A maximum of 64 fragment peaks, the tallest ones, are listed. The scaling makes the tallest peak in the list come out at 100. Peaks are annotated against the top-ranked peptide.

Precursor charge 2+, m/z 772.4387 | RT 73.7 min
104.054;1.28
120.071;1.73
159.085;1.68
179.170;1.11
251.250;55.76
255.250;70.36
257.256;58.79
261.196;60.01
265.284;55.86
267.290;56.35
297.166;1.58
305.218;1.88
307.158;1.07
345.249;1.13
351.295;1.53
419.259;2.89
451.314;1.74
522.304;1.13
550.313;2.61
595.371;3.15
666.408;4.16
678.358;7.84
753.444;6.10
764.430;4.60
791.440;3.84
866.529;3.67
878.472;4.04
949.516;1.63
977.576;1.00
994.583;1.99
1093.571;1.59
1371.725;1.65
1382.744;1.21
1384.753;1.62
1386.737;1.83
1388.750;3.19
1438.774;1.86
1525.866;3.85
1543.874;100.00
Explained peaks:
451.31	y1
595.37	y3
666.41	y4
753.44	y5
866.53	y6
994.58	y7
419.26	b1
678.36	b3
791.44	b4
878.47	b5
949.52	b6
1093.57	b8
977.58	y7-NH3
522.30	a2
1543.87	prec
104.05	imm. M
Assignment: (+304.21)-NMQLSAGSK(+304.21)
Posterior probability: 90%
PTMs: a TMTpro tag on the N-terminus and a TMTpro tag on K9 | Elemental formula: C53[13C]14H116N14[15N]4O20S | Calculated monoisotopic mass: 1542.8685 Da | Intensity explained: 27% | Bond coverage: 7 of 8 | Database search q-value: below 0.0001 | Precursor neutral mass: 1542.863 Da | Stretches of unproven order: G7-S8

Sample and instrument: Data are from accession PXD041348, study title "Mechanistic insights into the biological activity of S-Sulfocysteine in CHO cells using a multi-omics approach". Derived from Cricetulus griseus. Sample details: run type: fraction series; strain: CHO-K1 GS; material: cells; extract: tryptic peptides, high pH reversed-phase fraction; fraction: fraction 3. Digest: trypsin. Instrument: timsTOF Pro.